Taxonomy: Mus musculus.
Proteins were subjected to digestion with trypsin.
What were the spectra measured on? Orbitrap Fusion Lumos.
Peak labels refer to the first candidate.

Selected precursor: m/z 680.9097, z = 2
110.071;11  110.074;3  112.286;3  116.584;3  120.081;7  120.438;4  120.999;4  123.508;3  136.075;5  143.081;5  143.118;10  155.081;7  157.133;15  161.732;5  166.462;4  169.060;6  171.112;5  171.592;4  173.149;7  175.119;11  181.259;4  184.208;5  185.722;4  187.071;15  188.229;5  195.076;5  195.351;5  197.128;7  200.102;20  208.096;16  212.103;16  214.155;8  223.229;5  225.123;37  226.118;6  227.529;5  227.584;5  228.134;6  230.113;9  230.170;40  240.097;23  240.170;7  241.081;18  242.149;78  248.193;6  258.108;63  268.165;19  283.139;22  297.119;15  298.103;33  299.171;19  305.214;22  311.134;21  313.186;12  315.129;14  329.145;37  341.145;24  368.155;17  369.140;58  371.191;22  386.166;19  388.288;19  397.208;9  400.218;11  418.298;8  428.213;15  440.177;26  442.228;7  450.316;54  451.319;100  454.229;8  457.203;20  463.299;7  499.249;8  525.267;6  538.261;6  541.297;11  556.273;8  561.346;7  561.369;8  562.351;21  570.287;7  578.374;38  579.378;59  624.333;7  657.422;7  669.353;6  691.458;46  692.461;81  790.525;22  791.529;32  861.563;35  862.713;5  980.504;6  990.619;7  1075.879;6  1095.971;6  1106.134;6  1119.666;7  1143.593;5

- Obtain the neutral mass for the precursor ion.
  1359.805 Da. Working: subtract the proton mass 1.00728 from the m/z, then multiply by 2.

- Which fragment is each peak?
  451.319 y1 +K[TMTpro]; 579.378 y2 +Q; 692.461 y3 +L; 791.529 y4 +V; 990.619 y7 +GAA; 1119.666 y8 +E; 242.149 b2 +IQ; 371.191 b3 +E; 428.213 b4 +G; 499.249 b5 +A; 570.287 b6 +A; 669.353 b7 +V; 561.369 y2-H2O; 562.351 y2-NH3; 225.123 b2-NH3; 214.155 a2; 400.218 a4; 200.102 int. GAA; 240.097 int. EGA-H2O; 258.108 int. EGA; 297.119 int. QEG-H2O; 299.171 int. GAAV; 315.129 int. QEG; 329.145 int. EGAA; 386.166 int. QEGA; 305.214 cleaved tag

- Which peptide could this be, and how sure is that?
  1) IQEGAAVLQK[TMTpro] (firm, 99%)

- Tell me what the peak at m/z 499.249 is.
  The annotation at m/z 499.249 is b5, which stands for the first 5 residues (IQEGA), charge 1+.